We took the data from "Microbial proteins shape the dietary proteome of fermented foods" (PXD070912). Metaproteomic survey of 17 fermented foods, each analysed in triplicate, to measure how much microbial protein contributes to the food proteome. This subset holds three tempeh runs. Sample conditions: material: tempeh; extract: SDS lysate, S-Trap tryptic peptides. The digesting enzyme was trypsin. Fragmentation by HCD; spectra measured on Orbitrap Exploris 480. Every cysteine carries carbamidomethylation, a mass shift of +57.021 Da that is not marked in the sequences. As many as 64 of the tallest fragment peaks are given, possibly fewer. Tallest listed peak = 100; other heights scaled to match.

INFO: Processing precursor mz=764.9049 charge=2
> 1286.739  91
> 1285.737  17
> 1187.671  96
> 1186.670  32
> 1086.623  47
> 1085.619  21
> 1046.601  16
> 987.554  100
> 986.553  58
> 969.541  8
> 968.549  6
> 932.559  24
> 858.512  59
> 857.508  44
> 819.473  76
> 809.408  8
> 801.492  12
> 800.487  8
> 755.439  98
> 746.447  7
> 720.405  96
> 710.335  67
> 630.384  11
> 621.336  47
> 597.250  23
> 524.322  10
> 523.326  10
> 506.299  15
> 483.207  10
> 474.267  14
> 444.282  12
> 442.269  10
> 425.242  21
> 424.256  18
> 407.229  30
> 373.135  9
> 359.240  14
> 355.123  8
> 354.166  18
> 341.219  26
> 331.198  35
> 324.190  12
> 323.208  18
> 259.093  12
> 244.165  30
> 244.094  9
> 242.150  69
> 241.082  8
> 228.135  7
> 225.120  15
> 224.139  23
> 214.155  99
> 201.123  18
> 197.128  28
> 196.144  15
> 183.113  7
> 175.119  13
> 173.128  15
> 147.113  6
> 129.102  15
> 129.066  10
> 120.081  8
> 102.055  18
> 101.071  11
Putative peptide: (pyro)-QLEENLVVFDLAR
ID confidence: almost certain, 99%
Competing matches: nothing close
Theoretical neutral mass: 1527.7933 Da; Explained intensity: 29%; Bonds covered: 10 of 12; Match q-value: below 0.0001
Ion assignments:
- Q immonium, 101.071
- E immonium, 102.055
- F immonium, 120.081
- y1, 175.119
- a2, 197.128
- b2, 225.120
- b3, 354.166
- internal EEN-H2O, 355.123
- y3, 359.240
- internal EEN, 373.135
- y4, 474.267
- b4, 483.207
- b5, 597.250
- y5, 621.336
- b6, 710.335
- y6, 720.405
- b7, 809.408
- y7, 819.473
- y8, 932.559
- y9, 1046.601
Probable second peptide in the scan: QIVTVEGGLSVISPK [z=2] - y1 147.113, b2 242.150, y2 244.165, y3 331.198, b3 341.219, b4 442.269, y4 444.282, y6 630.384, y8 800.487, y9 857.508, y10 986.553, y11 1085.619, y12 1186.670, y13 1285.737